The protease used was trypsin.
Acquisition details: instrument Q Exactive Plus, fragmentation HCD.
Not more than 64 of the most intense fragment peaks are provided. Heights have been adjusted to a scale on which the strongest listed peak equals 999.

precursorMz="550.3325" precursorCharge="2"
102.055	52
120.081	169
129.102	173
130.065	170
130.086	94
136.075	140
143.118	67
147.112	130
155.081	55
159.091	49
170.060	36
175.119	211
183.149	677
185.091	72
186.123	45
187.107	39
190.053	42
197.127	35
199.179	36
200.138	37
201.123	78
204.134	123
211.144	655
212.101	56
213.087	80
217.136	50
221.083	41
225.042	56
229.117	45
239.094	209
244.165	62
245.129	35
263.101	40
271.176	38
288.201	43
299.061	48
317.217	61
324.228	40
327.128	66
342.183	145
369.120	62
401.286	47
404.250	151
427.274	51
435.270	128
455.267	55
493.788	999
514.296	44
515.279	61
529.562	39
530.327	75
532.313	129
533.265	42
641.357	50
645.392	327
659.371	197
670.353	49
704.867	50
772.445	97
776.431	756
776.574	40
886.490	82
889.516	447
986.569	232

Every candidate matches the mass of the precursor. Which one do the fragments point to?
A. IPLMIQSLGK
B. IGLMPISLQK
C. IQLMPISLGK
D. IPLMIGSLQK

IPLMIQSLGK, option A.

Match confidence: very strong, 99%
Peak labels: 147.112 (y1); 204.134 (y2); 317.217 (y3); 404.250 (y4); 532.313 (y5); 645.392 (y6); 776.431 (y7); 889.516 (y8); 986.569 (y9); 493.788 (y9^2); 211.144 (b2); 324.228 (b3); 455.267 (b4); 129.102 (y1-18); 130.086 (y1-17); 186.123 (y2-18); 187.107 (y2-17); 514.296 (y5-18); 515.279 (y5-17); 183.149 (a2); 427.274 (a4); 201.123 (int(SL)); 217.136 (int(LM-28)); 245.129 (int(LM)); 342.183 (int(PLM))